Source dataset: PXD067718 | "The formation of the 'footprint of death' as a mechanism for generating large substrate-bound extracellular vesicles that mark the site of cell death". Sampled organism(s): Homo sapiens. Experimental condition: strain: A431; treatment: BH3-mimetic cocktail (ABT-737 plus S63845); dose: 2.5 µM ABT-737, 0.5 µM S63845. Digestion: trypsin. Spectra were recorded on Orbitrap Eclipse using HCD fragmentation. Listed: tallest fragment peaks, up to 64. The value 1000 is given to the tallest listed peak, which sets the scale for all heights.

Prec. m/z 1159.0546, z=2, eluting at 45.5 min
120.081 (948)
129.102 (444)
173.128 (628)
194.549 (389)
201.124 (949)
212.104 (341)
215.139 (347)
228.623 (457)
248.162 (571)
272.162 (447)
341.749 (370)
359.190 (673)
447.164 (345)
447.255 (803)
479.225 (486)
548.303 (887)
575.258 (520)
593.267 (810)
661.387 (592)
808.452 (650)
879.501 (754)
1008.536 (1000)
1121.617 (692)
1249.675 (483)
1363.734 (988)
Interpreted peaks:
* 248.162 = y_2
* 447.255 = y_4
* 548.303 = y_5
* 661.387 = y_6
* 808.452 = y_7
* 879.501 = y_8
* 1008.536 = y_9
* 1121.617 = y_10
* 1249.675 = y_11
* 1363.734 = y_12
* 201.124 = b_2
* 272.162 = b_3
* 359.190 = b_4
* 129.102 = y_1-H2O
* 173.128 = a_2
* 215.139 = internal-LT
* 120.081 = immonium F
Peptide candidates:
  SIASADM[+15.9949]DFNQLEAFLTAQTK: 99%
Monoisotopic mass: 2316.0944 Da | Precursor mass error: +0.1 ppm | Share of listed intensity explained: 76% | Bond coverage: 13 of 20 | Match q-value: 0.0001 | Protein's organism: Homo sapiens | Neutral mass: 2316.095 Da